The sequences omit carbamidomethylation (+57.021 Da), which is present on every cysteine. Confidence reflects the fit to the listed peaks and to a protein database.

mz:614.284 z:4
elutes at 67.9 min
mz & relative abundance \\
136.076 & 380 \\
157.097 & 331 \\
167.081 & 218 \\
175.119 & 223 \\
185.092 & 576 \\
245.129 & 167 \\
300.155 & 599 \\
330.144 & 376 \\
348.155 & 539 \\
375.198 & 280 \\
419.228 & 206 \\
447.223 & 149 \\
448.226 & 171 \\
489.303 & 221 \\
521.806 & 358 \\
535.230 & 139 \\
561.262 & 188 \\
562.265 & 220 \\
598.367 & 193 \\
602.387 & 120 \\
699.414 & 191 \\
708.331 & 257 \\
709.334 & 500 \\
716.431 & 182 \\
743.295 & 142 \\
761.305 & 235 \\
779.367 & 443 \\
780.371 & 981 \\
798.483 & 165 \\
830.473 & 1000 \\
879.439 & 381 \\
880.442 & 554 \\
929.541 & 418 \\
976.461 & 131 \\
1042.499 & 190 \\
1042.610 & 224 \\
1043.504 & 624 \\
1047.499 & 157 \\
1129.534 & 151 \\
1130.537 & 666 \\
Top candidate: ADRDESSPYAAMLAAQK[GG]CAER, fairly confident, 90%
Modified residues: a diglycine remnant of ubiquitin on K17
Chemical formula: C99H160N32O37S2
Bonds covered: 6 of 20
Organism: Phaffia rhodozyma
Measured neutral mass: 2453.107 Da
Assigned peaks:
- 175.119: y(1) +R
- 375.198: y(3) +AE
- 535.230: y(4) +C
- 976.461: y(7) +AQK[GG]
- 1047.499: y(8) +A
- 761.305: b(7)
- 743.295: b(7)-H2O
- 136.076: immonium Y
Likely also present: GQPFVTPIGVGR [z=2] - y(6) 598.367, y(7) 699.414, y(8) 798.483, y(10) 1042.610

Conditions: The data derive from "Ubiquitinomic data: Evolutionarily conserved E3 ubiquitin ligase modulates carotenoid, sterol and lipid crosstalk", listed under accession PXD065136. The biological source of the sample is Phaffia rhodozyma. Sample conditions: strain: CBS 6938; material: cells; time: 12 h culture; extract: K-ε-GG ubiquitin remnant peptide enrichment. Proteins were cut into peptides with trypsin. Spectra were acquired by HCD fragmentation; the instrument was Q Exactive HF-X.